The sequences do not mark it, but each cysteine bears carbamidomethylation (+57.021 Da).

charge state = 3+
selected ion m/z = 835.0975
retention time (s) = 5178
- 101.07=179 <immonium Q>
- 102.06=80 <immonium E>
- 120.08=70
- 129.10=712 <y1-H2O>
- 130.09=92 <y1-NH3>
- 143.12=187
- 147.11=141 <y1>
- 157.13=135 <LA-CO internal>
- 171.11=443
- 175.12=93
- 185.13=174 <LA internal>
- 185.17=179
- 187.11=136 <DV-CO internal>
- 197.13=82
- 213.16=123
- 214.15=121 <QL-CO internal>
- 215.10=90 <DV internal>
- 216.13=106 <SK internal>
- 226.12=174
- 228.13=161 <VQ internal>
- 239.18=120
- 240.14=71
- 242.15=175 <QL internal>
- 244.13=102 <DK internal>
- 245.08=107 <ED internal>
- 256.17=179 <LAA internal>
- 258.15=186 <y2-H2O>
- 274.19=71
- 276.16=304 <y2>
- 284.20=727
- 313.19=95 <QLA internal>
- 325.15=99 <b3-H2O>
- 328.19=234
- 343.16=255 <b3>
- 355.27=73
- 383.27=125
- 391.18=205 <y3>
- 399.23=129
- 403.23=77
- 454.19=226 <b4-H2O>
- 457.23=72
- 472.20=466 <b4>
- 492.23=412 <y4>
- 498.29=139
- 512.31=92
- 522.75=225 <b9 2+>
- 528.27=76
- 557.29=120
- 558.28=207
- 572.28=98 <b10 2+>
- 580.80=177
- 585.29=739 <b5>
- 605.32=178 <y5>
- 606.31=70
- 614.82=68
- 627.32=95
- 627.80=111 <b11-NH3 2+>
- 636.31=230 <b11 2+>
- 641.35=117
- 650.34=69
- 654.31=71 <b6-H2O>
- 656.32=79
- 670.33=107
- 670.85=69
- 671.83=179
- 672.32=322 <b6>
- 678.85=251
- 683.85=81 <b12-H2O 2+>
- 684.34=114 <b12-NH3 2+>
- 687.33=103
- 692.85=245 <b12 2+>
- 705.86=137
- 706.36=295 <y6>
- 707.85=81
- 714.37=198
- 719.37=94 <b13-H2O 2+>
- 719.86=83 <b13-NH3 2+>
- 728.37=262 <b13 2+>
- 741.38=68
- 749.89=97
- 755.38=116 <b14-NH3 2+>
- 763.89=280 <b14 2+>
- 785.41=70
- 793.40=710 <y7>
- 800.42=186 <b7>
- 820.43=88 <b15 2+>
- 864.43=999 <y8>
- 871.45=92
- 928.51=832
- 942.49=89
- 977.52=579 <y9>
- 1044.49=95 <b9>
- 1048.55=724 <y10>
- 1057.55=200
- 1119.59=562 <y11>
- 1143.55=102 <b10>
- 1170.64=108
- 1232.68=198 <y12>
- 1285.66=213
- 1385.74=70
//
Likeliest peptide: (ac)-GDKEISKEDVQLAALASTITDEK
Chance of being right: 99%
Theoretical neutral mass: 2502.2701 Da | Intensity explained: 63% | Bond coverage: 19 of 22 | Protein's organism: Marchantia polymorpha | Residues whose order the peaks leave open: G1-K3, E8-D9
Apparently also in the isolation window: AVLVDLEPTVIDEVR, 2+, precursor 834.46. Ions: b2 171.11, y1 175.12, y2 274.19, b3 284.20, b4 383.27, y3 403.23, b5 498.29, y8 928.51, y9 1057.55, y10 1170.64, y11 1285.66

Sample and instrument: Source organism: Marchantia polymorpha. The enzyme used for digestion was trypsin. The spectra come from Q Exactive, and fragmentation was by HCD.